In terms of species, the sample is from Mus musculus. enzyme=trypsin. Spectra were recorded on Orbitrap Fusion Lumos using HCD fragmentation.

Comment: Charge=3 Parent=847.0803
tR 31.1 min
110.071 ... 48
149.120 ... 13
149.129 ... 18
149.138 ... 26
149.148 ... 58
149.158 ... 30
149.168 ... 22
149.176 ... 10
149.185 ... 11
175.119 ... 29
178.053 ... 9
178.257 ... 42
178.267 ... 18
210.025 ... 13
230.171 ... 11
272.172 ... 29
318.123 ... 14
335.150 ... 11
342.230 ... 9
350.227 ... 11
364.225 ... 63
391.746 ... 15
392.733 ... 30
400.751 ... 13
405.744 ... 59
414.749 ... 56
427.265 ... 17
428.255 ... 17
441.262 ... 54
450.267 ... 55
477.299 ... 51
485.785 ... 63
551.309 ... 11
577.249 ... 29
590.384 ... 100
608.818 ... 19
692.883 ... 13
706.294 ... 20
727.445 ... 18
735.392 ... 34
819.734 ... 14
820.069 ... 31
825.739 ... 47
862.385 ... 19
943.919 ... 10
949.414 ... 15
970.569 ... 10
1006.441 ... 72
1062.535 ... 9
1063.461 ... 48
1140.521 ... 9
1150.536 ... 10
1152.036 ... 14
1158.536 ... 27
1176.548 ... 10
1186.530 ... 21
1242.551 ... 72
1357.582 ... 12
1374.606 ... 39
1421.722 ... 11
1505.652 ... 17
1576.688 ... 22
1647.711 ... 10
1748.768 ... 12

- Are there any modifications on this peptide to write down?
  Yes, the following: a TMTpro tag on the N-terminus, oxidation on M10 and carbamidomethylation on C20.

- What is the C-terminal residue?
  Residue: arginine (R).

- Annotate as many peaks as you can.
  y1 +R (175.119), y2 +C(cam) (335.150), y4 +NQ (577.249), y5 +E (706.294), y7 +GV (862.385), y8 +S (949.414), y9 +G (1006.441), y10 +G (1063.461), y11 +L (1176.548), b2 +(tmtpro)-TA (477.299), b3 +I (590.384), b4 +H (727.445), b4^2 (364.225), b5^2 +T (414.749), b6^2 +A (450.267), b7 +A (970.569), b7^2 (485.785), b8^2 +M (551.309), b9^2 +D (608.818), y2-NH3 (318.123), y11-H2O (1158.536), y13-CH4SO (1374.606), y14-CH4SO (1505.652), y15-CH4SO (1576.688), y17-CH4SO (1748.768), b5-H2O^2 (405.744), b6-H2O^2 (441.262), precursor-CH4SO^3 (825.739), imm H (110.071)

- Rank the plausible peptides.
  - (tmtpro)-TAIHTAAMDM(ox)LGGSGVENQC(cam)R	strong, 90%

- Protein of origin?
  Hydroxysteroid dehydrogenase-like protein 2 (Hsdl2, Q2TPA8), residues 199 to 219 (not unique: other genes encoding it, 1).

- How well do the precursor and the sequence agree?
  Taking 847.0723 as the calculated m/z, the error equals +9.5 ppm.